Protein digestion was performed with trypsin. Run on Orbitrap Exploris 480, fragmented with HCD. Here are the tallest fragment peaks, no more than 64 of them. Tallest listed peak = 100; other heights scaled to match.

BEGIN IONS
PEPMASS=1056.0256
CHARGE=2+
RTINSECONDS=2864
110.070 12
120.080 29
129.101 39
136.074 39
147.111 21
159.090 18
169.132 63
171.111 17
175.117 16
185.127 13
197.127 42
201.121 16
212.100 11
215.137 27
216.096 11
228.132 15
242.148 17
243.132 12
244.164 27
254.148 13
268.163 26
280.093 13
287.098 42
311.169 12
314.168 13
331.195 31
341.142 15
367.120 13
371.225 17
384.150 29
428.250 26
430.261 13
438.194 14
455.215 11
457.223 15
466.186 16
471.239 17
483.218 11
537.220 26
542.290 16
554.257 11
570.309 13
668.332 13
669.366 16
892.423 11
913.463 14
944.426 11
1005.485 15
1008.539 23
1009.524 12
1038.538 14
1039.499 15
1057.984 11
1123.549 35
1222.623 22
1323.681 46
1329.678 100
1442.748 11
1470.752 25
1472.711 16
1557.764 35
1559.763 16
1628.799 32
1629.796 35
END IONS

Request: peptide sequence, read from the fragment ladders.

The 2+ precursor ion, m/z 1056.0256, has neutral mass 2110.037 Da.

y series, read from the C-terminus, starting from water plus a proton (19.018):
y1 147.111: +128.093 = K
y2 244.164: +97.053 = P
y3 331.195: +87.031 = S
y4 430.261: +99.066 = V
y? 1008.539: +578.278 = an unassigned stretch
y? 1123.549: +115.010 = D
y? 1222.623: +99.074 = V
y? 1323.681: +101.058 = T
y? 1470.752: +147.071 = F
y? 1557.764: +87.012 = S
y? 1628.799: +71.035 = A
Gap between the last y ion and the whole peptide (MH+): 482.24 = an unassigned stretch

The b series goes from the N-terminus, and its starting value is a proton (1.007):
b? 287.098: +286.091 = an unassigned stretch
b? 384.150: +97.052 = P
b? 483.218: +99.068 = V
b? 554.257: +71.039 = A

These singly charged ions give only part of the sequence: [gap 286.091]PVASFTVD[gap 578.278]VSPK.

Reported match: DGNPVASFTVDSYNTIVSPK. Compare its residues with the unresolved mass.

- DGN: calculated 286.091, observed 286.091
- SYNTI: calculated 578.270, observed 578.278
Peptide mass: 2110.022 Da (calculated).

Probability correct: 90%
Annotated peaks: y12 (1323.68), b3 (287.10), y1-H2O (129.10), immonium Y (136.07), y15 M+1 (1629.80), y14 (1557.76), y10 (1123.55), y15 (1628.80), y3 (331.20), immonium F (120.08), b4 (384.15), y2 (244.16), b6-NH3 (537.22), int. NTIV (428.25), int. PVA (268.16), y13 (1470.75), y9 (1008.54), y11 (1222.62), y1 (147.11), b5-NH3 (466.19), b4-NH3 (367.12), y3-NH3 (314.17), y4 (430.26), int. NPV (311.17), b6 (554.26), b5 (483.22)